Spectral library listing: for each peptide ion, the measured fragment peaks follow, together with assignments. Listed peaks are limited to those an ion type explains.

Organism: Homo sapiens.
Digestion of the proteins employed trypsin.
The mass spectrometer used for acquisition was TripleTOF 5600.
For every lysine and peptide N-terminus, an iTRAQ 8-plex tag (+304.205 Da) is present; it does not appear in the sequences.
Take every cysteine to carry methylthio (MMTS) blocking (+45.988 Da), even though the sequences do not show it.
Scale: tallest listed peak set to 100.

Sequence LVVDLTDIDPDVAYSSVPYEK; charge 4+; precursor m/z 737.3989
#1 [136.076, 23] [Imm-Y]
#2 [185.091, 6] [int DP-CO]
#3 [201.123, 11] [int DL-CO]
#4 [213.088, 34] [int DP]
#5 [215.104, 13] [int VD]
#6 [229.118, 6] [int DL]
#7 [233.129, 24] [int PY-CO]
#8 [261.125, 9] [int PY]
#9 [383.191, 11] [int PDVA]
#10 [390.302, 5] [a(1)]
#11 [418.295, 42] [b(1)]
#12 [427.182, 9] [int DPDV]
#13 [445.190, 5] [int DLTD]
#14 [451.311, 31] [y(1)]
#15 [489.365, 5] [a(2)]
#16 [517.364, 54] [b(2)]
#17 [580.357, 21] [y(2)]
#18 [616.436, 28] [b(3)]
#19 [731.464, 52] [b(4)]
#20 [743.422, 13] [y(3)]
#21 [840.477, 100] [y(4)]
#22 [1060.628, 18] [b(7)]
#23 [1288.736, 14] [b(9)]
Estimated confidence: 0.99

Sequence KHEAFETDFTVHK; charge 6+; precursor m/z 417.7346
#1 [110.070, 100] [Imm-H]
#2 [305.211, 15] [cleaved tag]
#3 [437.793, 11] [b(2)^2+]
#4 [451.317, 17] [y(1)]
#5 [588.381, 15] [y(2)]
#6 [737.508, 25] [b(1)]
#7 [1003.606, 13] [b(3)]
#8 [1074.656, 8] [b(4)]
Estimated confidence: 0.90

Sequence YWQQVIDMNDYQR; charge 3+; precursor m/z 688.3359
#1 [136.077, 47] [Imm-Y]
#2 [159.094, 72] [Imm-W]
#3 [175.119, 40] [y(1)]
#4 [305.211, 38] [cleaved tag]
#5 [440.276, 13] [a(1)]
#6 [466.244, 40] [y(3)]
#7 [468.272, 100] [b(1)]
#8 [654.354, 38] [b(2)]
#9 [782.400, 27] [b(3)]
#10 [826.358, 49] [y(6)]
#11 [910.462, 59] [b(4)]
#12 [941.383, 40] [y(7)]
#13 [1054.456, 35] [y(8)]
Estimated confidence: 0.99